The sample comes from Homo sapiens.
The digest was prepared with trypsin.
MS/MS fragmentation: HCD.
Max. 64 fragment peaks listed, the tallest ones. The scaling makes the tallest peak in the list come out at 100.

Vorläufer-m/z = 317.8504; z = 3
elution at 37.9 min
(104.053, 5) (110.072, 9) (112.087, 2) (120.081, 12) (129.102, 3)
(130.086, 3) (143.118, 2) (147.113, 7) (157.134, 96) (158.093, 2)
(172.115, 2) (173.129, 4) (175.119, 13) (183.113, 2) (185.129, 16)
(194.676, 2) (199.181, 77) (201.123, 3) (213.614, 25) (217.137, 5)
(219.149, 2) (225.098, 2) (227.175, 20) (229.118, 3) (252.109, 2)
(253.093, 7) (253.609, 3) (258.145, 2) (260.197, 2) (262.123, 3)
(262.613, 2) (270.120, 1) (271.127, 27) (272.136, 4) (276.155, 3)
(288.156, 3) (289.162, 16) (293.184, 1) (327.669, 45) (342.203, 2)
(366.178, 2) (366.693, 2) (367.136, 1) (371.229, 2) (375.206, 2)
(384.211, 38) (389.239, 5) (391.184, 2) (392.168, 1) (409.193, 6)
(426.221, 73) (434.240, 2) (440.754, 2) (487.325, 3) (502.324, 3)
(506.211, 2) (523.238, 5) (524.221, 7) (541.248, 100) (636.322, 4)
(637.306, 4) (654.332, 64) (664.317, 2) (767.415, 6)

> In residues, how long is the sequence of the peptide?
Residue count: 8.

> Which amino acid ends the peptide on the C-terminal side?
Arginine, i.e. R.

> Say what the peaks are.
110.072,Imm-H
112.087,Imm-R-17
157.134,a2
158.093,y1-17
175.119,y1
185.129,b2
199.181,int(LL-28)
201.123,int(LD-28)
213.614,y3^2+
225.098,int(DH-28)
227.175,int(LL)
229.118,int(LD)
252.109,int(HN)
253.093,int(DH)
262.123,y4-18^2+
262.613,y4-17^2+
271.127,y4^2+
272.136,y2-17
289.162,y2
327.669,y5^2+
342.203,int(LLD)
366.178,int(LDH)
367.136,int(DHN)
375.206,y6-18^2+
384.211,y6^2+
409.193,y3-17
426.221,y3
440.754,y7^2+
523.238,y4-18
524.221,y4-17
541.248,y4
636.322,y5-18
637.306,y5-17
654.332,y5
767.415,y6

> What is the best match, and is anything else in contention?
ALLLDHNR
Estimated confidence: 0.99

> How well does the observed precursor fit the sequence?
Computed m/z 317.8505, giving -0.4 ppm error.